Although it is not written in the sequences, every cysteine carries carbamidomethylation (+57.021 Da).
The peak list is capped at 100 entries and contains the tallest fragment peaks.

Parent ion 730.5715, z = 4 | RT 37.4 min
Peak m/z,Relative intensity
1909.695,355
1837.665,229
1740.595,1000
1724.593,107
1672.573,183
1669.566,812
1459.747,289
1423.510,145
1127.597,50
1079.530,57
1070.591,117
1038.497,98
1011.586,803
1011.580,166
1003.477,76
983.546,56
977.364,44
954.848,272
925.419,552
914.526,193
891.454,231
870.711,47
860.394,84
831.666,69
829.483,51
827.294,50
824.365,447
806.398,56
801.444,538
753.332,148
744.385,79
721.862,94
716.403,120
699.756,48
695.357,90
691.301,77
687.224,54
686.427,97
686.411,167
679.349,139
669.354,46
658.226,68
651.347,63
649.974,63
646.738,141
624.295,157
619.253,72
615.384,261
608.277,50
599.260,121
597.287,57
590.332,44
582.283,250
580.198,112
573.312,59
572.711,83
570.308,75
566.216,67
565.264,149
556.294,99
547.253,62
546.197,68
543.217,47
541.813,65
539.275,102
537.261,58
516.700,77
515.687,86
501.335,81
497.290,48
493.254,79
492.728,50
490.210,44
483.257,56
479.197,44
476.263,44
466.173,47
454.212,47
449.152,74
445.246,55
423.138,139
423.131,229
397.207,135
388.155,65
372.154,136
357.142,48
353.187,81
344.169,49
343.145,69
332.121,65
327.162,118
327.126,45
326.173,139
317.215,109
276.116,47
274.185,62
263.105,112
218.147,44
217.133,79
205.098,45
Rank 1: ADMDDHAHHMMMMDAPAPLDANAIVAK 0.99
Error: -2.5 ppm; Matched intensity: 37%; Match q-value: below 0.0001
Identified fragments:
218.15,y2
317.22,y3
501.34,y5
615.38,y6
686.43,y7
801.44,y8
914.53,y9
1011.58,y10
541.81,y11 2+
590.33,y12 2+
515.69,b9 2+
646.74,b11 2+
1423.51,b12
1669.57,b14
1740.60,b15
1837.67,b16
954.85,b17 2+
497.29,y10-H2O 2+
326.17,internal PLD
397.21,internal APLD
449.15,internal MMDA
582.28,internal PLDANA

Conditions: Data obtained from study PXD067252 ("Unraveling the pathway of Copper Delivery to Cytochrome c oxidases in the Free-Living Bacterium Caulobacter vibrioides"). Sample source (organism): Caulobacter vibrioides NA1000. Sample details: strain: NA1000; material: whole cells. Digestion protease: trypsin. The instrument was timsTOF Pro.